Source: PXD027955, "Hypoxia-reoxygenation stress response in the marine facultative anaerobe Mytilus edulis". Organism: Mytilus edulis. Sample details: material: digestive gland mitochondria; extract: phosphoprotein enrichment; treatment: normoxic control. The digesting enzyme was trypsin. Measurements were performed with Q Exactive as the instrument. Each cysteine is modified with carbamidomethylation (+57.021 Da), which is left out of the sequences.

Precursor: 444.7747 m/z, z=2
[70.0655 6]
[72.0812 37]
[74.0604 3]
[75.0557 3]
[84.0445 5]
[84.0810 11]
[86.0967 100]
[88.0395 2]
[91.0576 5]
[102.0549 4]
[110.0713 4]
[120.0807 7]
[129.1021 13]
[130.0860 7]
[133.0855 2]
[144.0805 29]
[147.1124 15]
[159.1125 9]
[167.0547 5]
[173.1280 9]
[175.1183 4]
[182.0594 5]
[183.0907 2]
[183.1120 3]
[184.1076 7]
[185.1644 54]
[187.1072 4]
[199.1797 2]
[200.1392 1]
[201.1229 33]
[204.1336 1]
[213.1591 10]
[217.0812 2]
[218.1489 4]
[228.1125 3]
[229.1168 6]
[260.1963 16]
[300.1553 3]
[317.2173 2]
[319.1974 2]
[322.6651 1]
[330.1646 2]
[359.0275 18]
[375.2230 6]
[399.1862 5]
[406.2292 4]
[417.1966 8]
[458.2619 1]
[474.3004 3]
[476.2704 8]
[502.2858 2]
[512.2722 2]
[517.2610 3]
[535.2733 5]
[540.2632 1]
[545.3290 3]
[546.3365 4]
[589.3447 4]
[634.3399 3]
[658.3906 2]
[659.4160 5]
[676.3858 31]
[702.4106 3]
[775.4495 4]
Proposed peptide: LVSLTDLK (high)
PTMs: none
Fragment assignments:
mz,ion
147.1124,y1
260.1963,y2
375.2230,y3
476.2704,y4
676.3858,y6
775.4495,y7
213.1591,b2
129.1021,y1-H2O
130.0860,y1-NH3
458.2619,y4-H2O
185.1644,a2
159.1125,internal VS-CO
173.1280,internal SL-CO
183.1120,internal SL-H2O
187.1072,internal VS
201.1229,internal SL
217.0812,internal TD
229.1168,internal DL
330.1646,internal LTD
417.1966,internal SLTD
72.0812,imm(V)
74.0604,imm(T)
84.0810,imm(K-NH3)
86.0967,imm(L/I)
88.0395,imm(D)